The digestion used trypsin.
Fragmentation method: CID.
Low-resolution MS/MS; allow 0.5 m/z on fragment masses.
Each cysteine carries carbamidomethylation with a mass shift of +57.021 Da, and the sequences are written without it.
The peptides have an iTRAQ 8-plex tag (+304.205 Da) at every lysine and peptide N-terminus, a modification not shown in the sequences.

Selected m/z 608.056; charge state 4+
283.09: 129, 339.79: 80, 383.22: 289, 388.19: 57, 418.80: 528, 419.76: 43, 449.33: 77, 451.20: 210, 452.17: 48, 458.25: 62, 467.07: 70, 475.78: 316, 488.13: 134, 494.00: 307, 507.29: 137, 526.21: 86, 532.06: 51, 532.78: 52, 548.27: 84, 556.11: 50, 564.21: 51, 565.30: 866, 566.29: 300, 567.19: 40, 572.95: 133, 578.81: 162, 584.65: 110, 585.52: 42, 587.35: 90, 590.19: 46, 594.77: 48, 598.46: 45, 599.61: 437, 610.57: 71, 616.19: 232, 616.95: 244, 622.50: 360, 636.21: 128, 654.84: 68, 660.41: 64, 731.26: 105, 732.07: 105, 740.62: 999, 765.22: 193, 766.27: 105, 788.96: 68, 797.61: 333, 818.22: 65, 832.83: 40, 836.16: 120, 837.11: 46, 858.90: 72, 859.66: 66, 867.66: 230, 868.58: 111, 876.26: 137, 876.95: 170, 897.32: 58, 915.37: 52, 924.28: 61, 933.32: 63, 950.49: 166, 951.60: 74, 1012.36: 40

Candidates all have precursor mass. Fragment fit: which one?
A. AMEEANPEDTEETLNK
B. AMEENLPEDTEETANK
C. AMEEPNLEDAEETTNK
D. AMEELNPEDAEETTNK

A, namely AMEEANPEDTEETLNK. Count of matched b and y ions: 13 for A, 8 for B, 8 for C and 8 for D.

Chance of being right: 99%
Assignments:
283.09	y2^2
339.79	y3^2
383.22	b4^2
418.80	b5^2
451.20	y1
452.17	y1 13C
475.78	b6^2
507.29	b2
548.27	y2-NH3
565.30	y2
566.29	y2 13C
636.21	b3
660.41	y3-H2O
731.26	y10-H2O^2
740.62	y10^2
765.22	b4
766.27	b4 13C
797.61	y11^2
818.22	b5-H2O
832.83	y12^2
876.26	b13^2
897.32	y13^2
950.49	b6
951.60	b6 13C